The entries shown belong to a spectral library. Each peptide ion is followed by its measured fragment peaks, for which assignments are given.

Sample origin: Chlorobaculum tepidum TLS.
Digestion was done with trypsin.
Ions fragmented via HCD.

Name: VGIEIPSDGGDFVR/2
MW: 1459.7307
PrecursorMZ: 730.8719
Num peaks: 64
183.076 33
185.165 27
212.103 25
213.087 28
215.139 72 int(IE-CO)
225.159 51
240.098 26
242.149 18
243.133 98 int(IE)
247.107 51
258.108 40
270.181 98 b3
275.102 21
283.140 63
286.139 24
298.140 19
300.119 28 int(PSD)
300.155 131 int(GIE)
311.135 103
311.173 18
313.185 20
314.134 17
324.192 22
328.113 18
329.145 62
338.244 28
354.204 24
358.139 19
371.229 61 a4
381.215 32 b4-H2O
383.192 22
385.245 19
399.224 254 b4
413.240 49 int(GIEI)
414.237 33
421.255 107 y3
424.218 29
442.230 26
461.237 18
461.272 39
467.287 33
475.223 64 y9++
484.312 59
503.331 18
512.178 19
529.188 31 int(PSDGGD)
608.340 21
650.326 212 y6
660.337 30
670.316 22
709.385 45
765.354 38 y7
852.383 47 y8
903.459 22
921.466 304
931.428 40 y9-H2O
932.418 35 y9-NH3
949.436 999 y9
1020.534 62
1062.521 80 y10
1133.615 42
1173.542 35 y11-H2O
1191.561 58 y11
1192.563 59 y11 iso1
Conf.: 0.99

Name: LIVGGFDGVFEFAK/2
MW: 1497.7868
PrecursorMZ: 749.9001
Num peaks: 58
183.149 45
185.165 98 int(IV-CO)
197.129 67
199.170 37
199.180 999 a2
201.123 48 y2-NH3
211.144 69
213.159 46 int(IV)
214.119 73 int(VGG)
215.139 80
218.150 86 y2
227.175 567 b2
228.134 47
240.134 47
245.077 34
258.145 42
275.729 34
277.119 82 int(FE)
281.014 37
310.213 163
320.125 50 int(GFD)
333.193 48
351.999 40
361.184 89
365.219 107 y3
375.202 37
377.147 67 int(GGFD)
424.186 63 int(FEF)
434.167 42
473.281 40
476.213 47
476.251 37 y4-H2O
494.262 92 y4
500.275 39
505.238 39
515.223 33
524.308 37
533.237 59
574.297 87
586.370 85
641.331 273 y5
687.380 107
699.454 55
797.422 212 y7
828.493 83
834.454 42
891.474 183
912.450 205 y8
943.527 89
993.525 70
1026.731 38
1058.553 228
1059.532 84
1116.542 190 y10
1171.637 124
1173.563 581 y11
1272.633 354 y12
1284.718 53
Conf.: 0.99